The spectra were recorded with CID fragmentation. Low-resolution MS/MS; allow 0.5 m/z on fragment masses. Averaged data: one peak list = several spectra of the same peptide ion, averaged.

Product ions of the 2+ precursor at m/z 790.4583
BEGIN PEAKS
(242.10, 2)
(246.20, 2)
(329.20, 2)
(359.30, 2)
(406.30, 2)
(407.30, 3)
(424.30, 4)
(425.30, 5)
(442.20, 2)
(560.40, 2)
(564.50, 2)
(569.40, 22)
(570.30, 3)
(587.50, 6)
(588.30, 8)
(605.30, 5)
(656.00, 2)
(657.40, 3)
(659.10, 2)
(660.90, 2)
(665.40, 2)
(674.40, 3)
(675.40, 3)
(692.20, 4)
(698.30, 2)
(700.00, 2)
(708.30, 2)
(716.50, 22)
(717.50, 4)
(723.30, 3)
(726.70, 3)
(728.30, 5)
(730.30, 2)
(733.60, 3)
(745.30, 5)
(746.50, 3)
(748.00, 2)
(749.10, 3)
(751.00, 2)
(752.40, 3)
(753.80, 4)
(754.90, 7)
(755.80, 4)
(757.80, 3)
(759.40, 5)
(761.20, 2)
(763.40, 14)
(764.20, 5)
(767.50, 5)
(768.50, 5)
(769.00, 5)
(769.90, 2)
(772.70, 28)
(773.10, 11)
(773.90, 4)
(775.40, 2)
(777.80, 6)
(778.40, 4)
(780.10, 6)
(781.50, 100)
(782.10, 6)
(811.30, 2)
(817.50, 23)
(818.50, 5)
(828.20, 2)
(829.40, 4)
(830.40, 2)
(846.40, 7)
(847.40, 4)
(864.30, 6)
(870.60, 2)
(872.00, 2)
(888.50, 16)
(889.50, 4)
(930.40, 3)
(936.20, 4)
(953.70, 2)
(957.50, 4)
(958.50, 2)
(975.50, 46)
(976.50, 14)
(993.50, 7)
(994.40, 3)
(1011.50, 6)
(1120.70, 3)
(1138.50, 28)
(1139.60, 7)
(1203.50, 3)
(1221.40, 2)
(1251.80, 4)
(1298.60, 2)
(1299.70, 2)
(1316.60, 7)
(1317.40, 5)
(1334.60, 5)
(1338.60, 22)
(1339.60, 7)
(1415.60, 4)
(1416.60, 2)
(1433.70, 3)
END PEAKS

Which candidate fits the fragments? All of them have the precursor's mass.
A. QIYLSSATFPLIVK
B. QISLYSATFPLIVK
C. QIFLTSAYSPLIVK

Candidate B, QISLYSATFPLIVK.

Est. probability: 99%
Peak annotations: 242.10 b2; 246.20 y2; 329.20 b3; 359.30 y3; 424.30 b4-H2O; 425.30 b4-NH3; 442.20 b4; 569.40 y5; 570.30 y5+i; 588.30 b5-NH3; 605.30 b5; 674.40 b6-H2O; 716.50 y6; 717.50 y6+i; 745.30 b7-H2O; 763.40 b7; 781.50 precursor-H2O²⁺; 817.50 y7; 818.50 y7+i; 846.40 b8-H2O; 870.60 y8-H2O; 888.50 y8; 889.50 y8+i; 957.50 y9-H2O; 975.50 y9; 976.50 y9+i; 993.50 b9-H2O; 1011.50 b9; 1120.70 y10-H2O; 1138.50 y10; 1139.60 y10+i; 1251.80 y11; 1316.60 b12-H2O; 1317.40 b12-H2O+i; 1338.60 y12; 1339.60 y12+i; 1433.70 b13